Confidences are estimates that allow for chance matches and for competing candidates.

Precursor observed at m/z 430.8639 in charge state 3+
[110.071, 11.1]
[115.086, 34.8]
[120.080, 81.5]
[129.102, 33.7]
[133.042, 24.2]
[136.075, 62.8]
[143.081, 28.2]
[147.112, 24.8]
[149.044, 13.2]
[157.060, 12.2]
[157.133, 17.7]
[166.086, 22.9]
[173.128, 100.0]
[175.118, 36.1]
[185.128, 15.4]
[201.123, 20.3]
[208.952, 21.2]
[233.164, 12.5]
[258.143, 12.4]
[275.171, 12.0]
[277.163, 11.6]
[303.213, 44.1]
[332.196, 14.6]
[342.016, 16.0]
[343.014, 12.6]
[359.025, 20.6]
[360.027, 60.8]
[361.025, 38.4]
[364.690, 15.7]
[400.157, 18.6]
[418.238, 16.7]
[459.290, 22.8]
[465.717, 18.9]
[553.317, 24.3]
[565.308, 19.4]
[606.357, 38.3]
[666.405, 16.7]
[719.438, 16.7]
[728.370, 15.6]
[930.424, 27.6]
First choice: C[Carbamidomethyl]SISDYFDKR [almost certain, 99%]
Chemical formula: C55H83N15O19S; Calculated mass: 1289.5710 Da; Precursor error: -0.9 ppm; Matched intensity: 34%; Observed mass: 1289.570 Da
Fragment annotation: immonium F (120.08), immonium Y (136.08), y2+ (303.21), y1+ (175.12), y7+ (930.42), a1+ (133.04), y4+ (565.31), y7++ (465.72), y3+ (418.24), y5++ (364.69), y5+ (728.37)

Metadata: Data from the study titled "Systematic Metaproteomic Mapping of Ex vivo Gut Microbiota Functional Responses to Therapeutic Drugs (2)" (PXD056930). Conditions of this sample: organism: human gut metagenome; material: feces (ex vivo cultured gut microbiota). Enzymatic digestion was performed using trypsin. The instrument was Orbitrap Exploris 480, and the fragmentation method was HCD.